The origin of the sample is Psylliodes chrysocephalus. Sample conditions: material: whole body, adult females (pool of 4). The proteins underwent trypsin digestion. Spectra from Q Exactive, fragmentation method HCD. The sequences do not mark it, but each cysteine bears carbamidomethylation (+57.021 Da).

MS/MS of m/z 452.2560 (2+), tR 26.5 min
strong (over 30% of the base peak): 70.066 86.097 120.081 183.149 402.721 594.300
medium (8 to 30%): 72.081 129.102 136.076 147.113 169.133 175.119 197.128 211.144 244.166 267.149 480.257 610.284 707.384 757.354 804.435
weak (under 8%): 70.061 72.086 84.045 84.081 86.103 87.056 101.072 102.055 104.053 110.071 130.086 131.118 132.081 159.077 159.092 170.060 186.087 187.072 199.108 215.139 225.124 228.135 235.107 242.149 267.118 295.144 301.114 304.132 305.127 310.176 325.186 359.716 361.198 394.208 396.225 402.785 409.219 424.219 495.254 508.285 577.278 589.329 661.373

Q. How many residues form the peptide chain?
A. Peptide length = 8 residues.

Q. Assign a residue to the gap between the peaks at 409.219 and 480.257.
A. Observed 71.038, residue mass 71.037, matched to alanine (A).

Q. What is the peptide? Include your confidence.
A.
1) VPLNASFR [0.99]

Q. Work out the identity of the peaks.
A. 175.119 (y(1)), 409.219 (y(3)), 480.257 (y(4)), 594.300 (y(5)), 707.384 (y(6)), 804.435 (y(7)), 402.721 (y(7)²⁺), 197.128 (b(2)), 577.278 (y(5)-NH3), 394.208 (y(7)-NH3²⁺), 169.133 (a(2)), 159.077 (internal-AS), 183.149 (internal-PL-CO), 186.087 (internal-NA), 211.144 (internal-PL), 228.135 (internal-LN), 235.107 (internal-SF), 325.186 (internal-PLN), 396.225 (internal-PLNA), 70.066 (imm. P), 72.081 (imm. V), 86.097 (imm. L/I), 87.056 (imm. N), 120.081 (imm. F)

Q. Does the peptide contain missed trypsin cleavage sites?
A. The peptide contains none.

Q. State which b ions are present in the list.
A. b2.

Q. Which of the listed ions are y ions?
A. y1, y3, y4, y5, y6 and y7.

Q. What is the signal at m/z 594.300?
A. That peak, m/z 594.300, is y(5): the last 5 residues (NASFR), charge 1+.